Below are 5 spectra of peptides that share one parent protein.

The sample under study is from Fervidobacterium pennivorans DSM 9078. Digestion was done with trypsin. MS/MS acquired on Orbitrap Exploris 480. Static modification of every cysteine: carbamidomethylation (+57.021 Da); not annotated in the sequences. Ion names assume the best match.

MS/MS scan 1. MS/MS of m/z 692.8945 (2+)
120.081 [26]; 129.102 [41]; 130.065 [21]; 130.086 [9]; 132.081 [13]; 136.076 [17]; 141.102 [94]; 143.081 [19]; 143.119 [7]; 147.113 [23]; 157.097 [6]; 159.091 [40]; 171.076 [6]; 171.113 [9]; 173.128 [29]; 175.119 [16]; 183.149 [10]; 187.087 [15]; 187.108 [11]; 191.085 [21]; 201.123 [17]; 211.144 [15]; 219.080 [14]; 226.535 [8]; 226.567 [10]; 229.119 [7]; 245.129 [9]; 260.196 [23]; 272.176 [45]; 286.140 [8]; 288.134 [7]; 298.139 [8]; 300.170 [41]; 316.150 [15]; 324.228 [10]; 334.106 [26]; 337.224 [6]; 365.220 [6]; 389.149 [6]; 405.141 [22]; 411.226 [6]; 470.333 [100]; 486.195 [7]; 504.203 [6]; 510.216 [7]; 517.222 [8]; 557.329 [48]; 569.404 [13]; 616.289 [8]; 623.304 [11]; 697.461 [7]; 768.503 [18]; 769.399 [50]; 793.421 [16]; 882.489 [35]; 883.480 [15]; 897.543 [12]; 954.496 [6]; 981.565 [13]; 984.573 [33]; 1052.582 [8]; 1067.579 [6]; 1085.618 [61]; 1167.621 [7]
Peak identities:
147.113	y_1 +K
260.196	y_2 +L
470.333	y_4 +PI
569.404	y_5 +V
697.461	y_6 +Q
768.503	y_7 +A
897.543	y_8 +E
984.573	y_9 +S
1085.618	y_10 +T
300.170	b_2 +IW
129.102	y_1-H2O
130.086	y_1-NH3
272.176	a_2
324.228	int. PIL
159.091	W immonium
Rank 1: IWTSEAQVPILK
Probability: 99%

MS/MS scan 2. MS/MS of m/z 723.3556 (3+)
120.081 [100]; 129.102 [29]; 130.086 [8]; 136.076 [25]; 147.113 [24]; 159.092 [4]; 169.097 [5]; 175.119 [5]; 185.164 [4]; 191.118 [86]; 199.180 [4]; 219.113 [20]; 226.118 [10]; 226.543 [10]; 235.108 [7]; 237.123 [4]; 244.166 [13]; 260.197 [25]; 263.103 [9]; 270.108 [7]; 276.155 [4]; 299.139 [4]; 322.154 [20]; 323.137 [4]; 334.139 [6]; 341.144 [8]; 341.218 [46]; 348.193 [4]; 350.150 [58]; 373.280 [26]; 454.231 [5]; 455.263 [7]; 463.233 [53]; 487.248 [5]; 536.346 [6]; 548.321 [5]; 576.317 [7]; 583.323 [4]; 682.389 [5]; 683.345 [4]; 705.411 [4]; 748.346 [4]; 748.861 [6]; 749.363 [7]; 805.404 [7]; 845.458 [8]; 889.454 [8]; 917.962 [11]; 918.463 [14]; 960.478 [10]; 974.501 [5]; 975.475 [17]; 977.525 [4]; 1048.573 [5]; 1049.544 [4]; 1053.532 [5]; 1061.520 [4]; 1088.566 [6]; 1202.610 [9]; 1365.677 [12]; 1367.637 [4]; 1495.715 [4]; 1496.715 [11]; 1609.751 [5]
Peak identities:
147.113	y_1 +K
244.166	y_2 +P
341.218	y_3 +P
455.263	y_4 +N
583.323	y_5 +Q
682.389	y_6 +V
845.458	y_7 +Y
960.478	y_8 +D
1088.566	y_9 +K
1202.610	y_10 +N
1365.677	y_11 +Y
683.345	y_11 2+
1496.715	y_12 +M
748.861	y_12 2+
805.404	y_13 2+ +L
889.454	y_15 2+ +PA
917.962	y_16 2+ +G
975.475	y_17 2+ +D
219.113	b_2 +AF
334.139	b_3 +D
129.102	y_1-H2O
130.086	y_1-NH3
191.118	a_2
169.097	int. PA
226.118	int. GPA
235.108	int. FD-CO
263.103	int. FD
270.108	int. DGP
341.144	int. DGPA
120.081	F immonium
136.076	Y immonium
749.363	y_12 2+ iso1
918.463	y_16 2+ iso1
Rank 1: AFDGPALMYNKDYVQNPPK
Probability: 99%

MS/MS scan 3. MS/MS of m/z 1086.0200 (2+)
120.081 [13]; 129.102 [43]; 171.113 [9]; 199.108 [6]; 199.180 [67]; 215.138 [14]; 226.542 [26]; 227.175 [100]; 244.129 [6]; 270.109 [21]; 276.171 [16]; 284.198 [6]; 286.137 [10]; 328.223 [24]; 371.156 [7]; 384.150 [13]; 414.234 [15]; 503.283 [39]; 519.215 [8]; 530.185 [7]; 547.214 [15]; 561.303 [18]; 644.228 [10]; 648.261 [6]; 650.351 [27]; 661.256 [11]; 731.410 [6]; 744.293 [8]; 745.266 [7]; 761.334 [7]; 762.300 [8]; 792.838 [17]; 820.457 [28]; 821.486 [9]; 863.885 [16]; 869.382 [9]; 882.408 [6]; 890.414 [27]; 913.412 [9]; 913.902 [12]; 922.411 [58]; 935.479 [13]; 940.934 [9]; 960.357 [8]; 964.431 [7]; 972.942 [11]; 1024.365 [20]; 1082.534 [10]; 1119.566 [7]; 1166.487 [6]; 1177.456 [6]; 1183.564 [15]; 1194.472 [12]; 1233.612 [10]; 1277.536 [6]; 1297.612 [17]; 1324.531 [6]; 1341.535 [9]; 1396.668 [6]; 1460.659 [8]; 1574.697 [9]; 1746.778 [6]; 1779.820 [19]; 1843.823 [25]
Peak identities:
503.283	y_5
650.351	y_6 +F
820.457	y_8 +GL
935.479	y_9 +D
1183.564	y_11 +TM(+15.99)
1297.612	y_12 +N
1460.659	y_13 +Y
1574.697	y_14 +N
1746.778	y_16 +GD
1843.823	y_17 +P
922.411	y_17 2+
972.942	y_18 2+ +T
227.175	b_2 +IL
328.223	b_3 +T
1119.566	y_11-CH4SO
1233.612	y_12-CH4SO
1396.668	y_13-CH4SO
913.412	y_17-H2O 2+
913.902	y_17-NH3 2+
940.934	y_18-CH4SO 2+
964.431	y_18-NH3 2+
1779.820	b_16-NH3
890.414	b_16-NH3 2+
199.180	a_2
171.113	int. GL
199.108	int. TP
215.138	int. LT
244.129	int. KD
270.109	int. PGD
276.171	int. FK
286.137	int. DGL
371.156	int. TPGD
384.150	int. PGDN
414.234	int. KDGL
547.214	int. PGDNY
661.256	int. PGDNYN
120.081	F immonium
Rank 1: ILTPGDNYNTM(+15.99)DGLFKDGLA
Probability: 99%

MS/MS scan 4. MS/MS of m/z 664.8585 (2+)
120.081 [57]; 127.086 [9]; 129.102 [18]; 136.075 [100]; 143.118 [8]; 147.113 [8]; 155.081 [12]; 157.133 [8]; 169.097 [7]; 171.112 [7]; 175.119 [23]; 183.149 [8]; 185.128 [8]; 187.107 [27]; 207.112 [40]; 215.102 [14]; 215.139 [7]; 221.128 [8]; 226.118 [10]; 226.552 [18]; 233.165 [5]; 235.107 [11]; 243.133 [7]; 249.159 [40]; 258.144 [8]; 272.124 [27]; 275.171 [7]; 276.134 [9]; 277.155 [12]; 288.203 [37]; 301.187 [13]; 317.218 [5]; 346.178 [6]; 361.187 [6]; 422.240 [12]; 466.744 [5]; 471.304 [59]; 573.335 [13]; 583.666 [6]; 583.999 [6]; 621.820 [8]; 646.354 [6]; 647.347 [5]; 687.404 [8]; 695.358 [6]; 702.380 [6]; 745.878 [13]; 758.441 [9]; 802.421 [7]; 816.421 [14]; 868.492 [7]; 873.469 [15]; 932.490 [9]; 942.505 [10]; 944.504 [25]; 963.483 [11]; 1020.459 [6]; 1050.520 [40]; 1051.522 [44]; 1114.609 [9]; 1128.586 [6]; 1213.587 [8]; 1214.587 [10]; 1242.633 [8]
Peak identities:
147.113	y_1 +K
317.218	y_3 +GL
687.404	y_7
758.441	y_8 +A
873.469	y_9 +N(+0.98)
944.504	y_10 +A
1114.609	y_12 +GL
215.102	b_2 +DV
272.124	b_3 +G
129.102	y_1-H2O
187.107	a_2
Rank 1: DVGLAN(+0.98)AGAIEGLK
Probability: 99%

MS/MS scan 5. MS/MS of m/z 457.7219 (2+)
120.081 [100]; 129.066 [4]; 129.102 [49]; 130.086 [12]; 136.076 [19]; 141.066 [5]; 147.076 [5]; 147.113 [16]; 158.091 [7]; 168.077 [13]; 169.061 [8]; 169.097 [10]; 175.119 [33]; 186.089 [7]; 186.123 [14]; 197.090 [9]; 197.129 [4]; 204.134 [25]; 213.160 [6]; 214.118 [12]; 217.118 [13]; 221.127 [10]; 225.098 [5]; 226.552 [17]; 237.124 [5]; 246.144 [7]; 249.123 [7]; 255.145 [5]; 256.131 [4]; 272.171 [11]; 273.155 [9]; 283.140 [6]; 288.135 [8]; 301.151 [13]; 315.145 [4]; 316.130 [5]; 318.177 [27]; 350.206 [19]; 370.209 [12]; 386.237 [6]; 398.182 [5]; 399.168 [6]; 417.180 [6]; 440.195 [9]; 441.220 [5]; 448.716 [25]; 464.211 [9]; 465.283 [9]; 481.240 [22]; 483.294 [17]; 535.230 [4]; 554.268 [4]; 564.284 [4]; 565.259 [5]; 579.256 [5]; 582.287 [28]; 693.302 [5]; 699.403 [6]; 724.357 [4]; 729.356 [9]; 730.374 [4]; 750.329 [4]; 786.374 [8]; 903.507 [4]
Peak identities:
147.113	y_1 +K
204.134	y_2 +G
318.177	y_3 +N
481.240	y_4 +Y
582.287	y_5 +T
729.356	y_6 +F
786.374	y_7 +G
186.089	b_2 +QG
129.102	y_1-H2O
130.086	y_1-NH3
186.123	y_2-H2O
301.151	y_3-NH3
464.211	y_4-NH3
565.259	y_5-NH3
168.077	b_2-H2O
169.061	b_2-NH3
315.145	b_3-H2O
316.130	b_3-NH3
417.180	b_4-NH3
579.256	b_5-H2O
693.302	b_6-H2O
158.091	a_2
448.716	p-H2O 2+
221.127	int. FT-CO
249.123	int. FT
120.081	F immonium
136.076	Y immonium
Rank 1: QGFTYNGK
Probability: 99%

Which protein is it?
Maltose-binding periplasmic protein (Ferpe_0984, H9UC51).

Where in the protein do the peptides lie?
IWTSEAQVPILK (26-37), QGFTYNGK (111-118), AFDGPALMYNKDYVQNPPK (125-143), DVGLANAGAIEGLK (200-213), ILTPGDNYNTMDGLFKDGLA (223-242).

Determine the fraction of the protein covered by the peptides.
Sequence coverage: 73/395 residues, 18%.